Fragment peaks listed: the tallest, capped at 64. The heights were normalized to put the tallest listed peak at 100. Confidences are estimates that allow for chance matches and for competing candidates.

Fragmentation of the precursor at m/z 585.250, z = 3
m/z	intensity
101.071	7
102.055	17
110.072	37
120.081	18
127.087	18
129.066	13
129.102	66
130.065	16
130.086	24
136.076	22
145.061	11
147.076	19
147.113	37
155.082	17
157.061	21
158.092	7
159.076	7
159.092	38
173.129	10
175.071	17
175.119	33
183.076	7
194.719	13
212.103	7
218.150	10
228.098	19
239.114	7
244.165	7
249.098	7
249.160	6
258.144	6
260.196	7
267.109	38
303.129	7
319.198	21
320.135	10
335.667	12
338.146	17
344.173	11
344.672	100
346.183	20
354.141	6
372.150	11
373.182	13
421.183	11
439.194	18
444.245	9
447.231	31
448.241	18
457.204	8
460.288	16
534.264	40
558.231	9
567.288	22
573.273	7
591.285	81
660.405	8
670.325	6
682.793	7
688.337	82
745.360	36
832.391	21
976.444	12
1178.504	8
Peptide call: SSAGSWN[Deamidated]SGSSGPGSTGNR
Estimated confidence: 99%
Lower-ranked matches: -
Modifications: deamidation on N7
Elemental formula: C68H104N24O31
Theoretical neutral mass: 1752.7299 Da
Explained intensity: 58%
Protein match: Fibrinogen alpha chain (FGA, P02671)
Protein positions: 290-308
Organism: Homo sapiens
Identified fragments:
y1: 175.119
y3: 346.183
y4: 447.231
y5: 534.264
y6: 591.285
y7: 688.337
y7++: 344.672
y8: 745.360
y8++: 373.182
y9: 832.391
y11: 976.444
y13: 1178.504
y14++: 682.793
b2: 175.071
b4: 303.129
y1-NH3: 158.092
y6-H2O: 573.273
y7-H2O: 670.325
y7-H2O++: 335.667
b2-H2O: 157.061
b3-H2O: 228.098
b5-H2O: 372.150
b6-H2O: 558.231
a2: 147.076
internal AG-CO: 101.071
internal GP-CO: 127.087
internal AG: 129.066
internal GS: 145.061
internal GP: 155.082
internal SA: 159.076
internal GPG: 212.103
imm(W): 159.092

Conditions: Sample origin: Homo sapiens. Experimental condition: material: blood plasma; clinical group: obesity; extract: undepleted plasma digest. MS2 fragmentation method: HCD.